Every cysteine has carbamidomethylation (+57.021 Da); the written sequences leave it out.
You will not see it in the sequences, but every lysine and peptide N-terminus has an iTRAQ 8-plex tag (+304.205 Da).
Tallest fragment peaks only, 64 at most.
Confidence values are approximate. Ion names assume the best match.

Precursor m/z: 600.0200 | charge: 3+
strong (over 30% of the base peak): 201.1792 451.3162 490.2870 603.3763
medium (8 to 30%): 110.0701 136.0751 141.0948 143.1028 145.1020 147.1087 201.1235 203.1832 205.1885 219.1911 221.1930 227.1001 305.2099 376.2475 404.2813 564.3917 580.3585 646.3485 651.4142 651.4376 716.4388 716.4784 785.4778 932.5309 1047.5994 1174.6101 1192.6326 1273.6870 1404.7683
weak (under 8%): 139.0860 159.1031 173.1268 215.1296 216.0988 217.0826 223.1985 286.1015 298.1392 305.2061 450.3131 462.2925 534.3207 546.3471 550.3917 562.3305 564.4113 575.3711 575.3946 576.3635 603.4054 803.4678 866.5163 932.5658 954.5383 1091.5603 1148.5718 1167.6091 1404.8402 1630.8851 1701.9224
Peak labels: 305.2099 [whole tag], 376.2475 [b(1)], 451.3162 [y(1)], 462.2925 [a(2)], 490.2870 [b(2)], 564.4113 [y(2)], 575.3711 [a(3)], 603.3763 [b(3)], 651.4376 [y(3)], 785.4778 [b(5)-H2O], 866.5163 [y(5)], 932.5309 [b(6)]
Sequences that fit:
  ANLLSESQSIK (0.99)
Modified residues: only the fixed ones | Elemental formula: C64[13C]14H136N20[15N]2O25 | Theoretical neutral mass: 1797.0457 Da | Matched intensity: 37% | Cleavages seen: 7 of 10 | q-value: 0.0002 | Observed mass: 1797.038 Da | Order not shown by the fragments: L4-E6, S7-Q8

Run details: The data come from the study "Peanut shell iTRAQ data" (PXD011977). The biological source of the sample is Arachis hypogaea. iTRAQ-labelled peptides pooled, fractionated by high-pH (pH 9.8) reversed-phase HPLC on a Prominence system, fractions analysed on a TripleTOF 5600. Experimental condition: run type: fraction series; material: shell; extract: high-pH reversed-phase peptide fraction; itraq channels: mixed treatment conditions. Proteins were cut into peptides with trypsin. Data were collected on TripleTOF 5600.